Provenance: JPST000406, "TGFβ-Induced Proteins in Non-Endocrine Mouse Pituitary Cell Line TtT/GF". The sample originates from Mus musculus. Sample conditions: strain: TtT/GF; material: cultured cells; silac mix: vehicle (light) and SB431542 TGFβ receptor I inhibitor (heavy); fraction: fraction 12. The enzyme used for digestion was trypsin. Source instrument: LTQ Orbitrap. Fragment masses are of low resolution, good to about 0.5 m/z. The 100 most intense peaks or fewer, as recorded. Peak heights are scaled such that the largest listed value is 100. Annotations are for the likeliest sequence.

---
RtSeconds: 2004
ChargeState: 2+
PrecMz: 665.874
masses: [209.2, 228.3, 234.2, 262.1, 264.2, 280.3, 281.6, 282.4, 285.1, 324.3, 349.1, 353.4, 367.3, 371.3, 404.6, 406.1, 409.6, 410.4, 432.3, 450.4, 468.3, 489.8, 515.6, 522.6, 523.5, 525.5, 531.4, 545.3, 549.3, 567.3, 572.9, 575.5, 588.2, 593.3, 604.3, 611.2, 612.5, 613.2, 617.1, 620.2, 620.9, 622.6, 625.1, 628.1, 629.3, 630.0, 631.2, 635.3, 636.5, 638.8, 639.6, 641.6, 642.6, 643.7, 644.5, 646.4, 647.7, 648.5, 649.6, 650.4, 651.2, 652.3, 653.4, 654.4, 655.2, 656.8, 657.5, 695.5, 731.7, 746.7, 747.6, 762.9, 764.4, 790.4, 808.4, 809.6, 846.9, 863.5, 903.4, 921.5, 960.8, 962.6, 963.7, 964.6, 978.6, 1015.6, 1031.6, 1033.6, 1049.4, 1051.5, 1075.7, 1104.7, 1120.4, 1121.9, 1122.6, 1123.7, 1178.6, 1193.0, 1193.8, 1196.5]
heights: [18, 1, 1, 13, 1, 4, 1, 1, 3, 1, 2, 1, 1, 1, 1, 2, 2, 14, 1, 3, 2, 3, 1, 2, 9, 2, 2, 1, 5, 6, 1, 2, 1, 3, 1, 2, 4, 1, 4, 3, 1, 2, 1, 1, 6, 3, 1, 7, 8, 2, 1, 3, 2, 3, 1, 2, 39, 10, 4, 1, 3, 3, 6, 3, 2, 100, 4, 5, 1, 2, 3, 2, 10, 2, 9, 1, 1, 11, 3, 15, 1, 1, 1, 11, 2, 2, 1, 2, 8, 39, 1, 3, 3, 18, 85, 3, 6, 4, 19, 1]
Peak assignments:
* 209.2 = b(2)+
* 262.1 = b(3)-H2O+
* 280.3 = b(3)+
* 410.4 = y(4)+
* 450.4 = b(5)-H2O+
* 523.5 = y(5)+
* 549.3 = b(6)-H2O+
* 567.3 = b(6)+
* 636.5 = y(6)+
* 656.8 = parent-H2O++
* 695.5 = b(7)+
* 764.4 = y(7)+
* 808.4 = b(8)+
* 809.6 = b(8)+ isotope
* 863.5 = y(8)+
* 903.4 = b(9)-H2O+
* 921.5 = b(9)+
* 964.6 = y(9)+
* 978.6 = b(10)+
* 1033.6 = y(10)-H2O+
* 1051.5 = y(10)+
* 1104.7 = y(11)-H2O+
* 1122.6 = y(11)+
* 1123.7 = y(11)+ isotope
* 1178.6 = b(12)+
* 1193.8 = y(12)+
Rank 1: HAASTVQILGAEK[Label:13C(6)] (99%)
PTMs: a heavy SILAC label on K13
Molecular formula: C51[13C]6H97N17O19
Species: Mus musculus
Neutral mass: 1329.733 Da